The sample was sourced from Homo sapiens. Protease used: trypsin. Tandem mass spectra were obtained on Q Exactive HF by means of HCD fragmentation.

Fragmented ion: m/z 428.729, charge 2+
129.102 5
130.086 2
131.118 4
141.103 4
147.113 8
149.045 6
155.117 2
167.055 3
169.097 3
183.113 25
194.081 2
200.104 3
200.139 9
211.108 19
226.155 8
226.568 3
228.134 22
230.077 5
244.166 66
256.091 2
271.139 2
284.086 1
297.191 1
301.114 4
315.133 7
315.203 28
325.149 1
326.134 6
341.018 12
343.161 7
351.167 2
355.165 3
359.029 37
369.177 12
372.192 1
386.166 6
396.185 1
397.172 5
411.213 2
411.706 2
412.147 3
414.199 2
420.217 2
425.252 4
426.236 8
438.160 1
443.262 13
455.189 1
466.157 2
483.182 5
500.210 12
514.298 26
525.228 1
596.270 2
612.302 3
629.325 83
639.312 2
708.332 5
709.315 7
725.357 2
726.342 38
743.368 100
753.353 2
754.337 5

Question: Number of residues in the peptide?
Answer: It has 8 residues.

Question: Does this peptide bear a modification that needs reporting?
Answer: No, nothing to report.

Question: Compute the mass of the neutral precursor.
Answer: From (m/z − 1.00728) × 2 we get 855.443 Da.

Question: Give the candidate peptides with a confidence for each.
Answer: LNDAQAPK
Confidence: 0.99
Alternatives: nothing close

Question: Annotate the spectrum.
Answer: y1 (147.113) | y2 (244.166) | y3 (315.203) | y4 (443.262) | y5 (514.298) | y6 (629.325) | y7 (743.368) | y7^2 (372.192) | b2 (228.134) | b3 (343.161) | b4 (414.199) | y1-H2O (129.102) | y1-NH3 (130.086) | y2-H2O (226.155) | y3-H2O (297.191) | y4-H2O (425.252) | y4-NH3 (426.236) | y6-NH3 (612.302) | y7-H2O (725.357) | y7-NH3 (726.342) | b2-NH3 (211.108) | b3-H2O (325.149) | b3-NH3 (326.134) | b4-H2O (396.185) | b4-NH3 (397.172) | b5-NH3 (525.228) | b6-NH3 (596.270) | a2 (200.139) | precursor-NH3^2 (420.217) | internal AP-CO (141.103) | internal AP (169.097) | internal AQ (200.104) | internal ND (230.077) | internal AQA (271.139) | internal NDA (301.114) | internal DAQ (315.133) | internal DAQA (386.166)

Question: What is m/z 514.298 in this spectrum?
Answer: m/z 514.298 is y5: the last 5 residues (AQAPK), charge 1+.

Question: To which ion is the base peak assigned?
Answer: The signal at m/z 743.368 is annotated y7: the last 7 residues (NDAQAPK), charge 1+.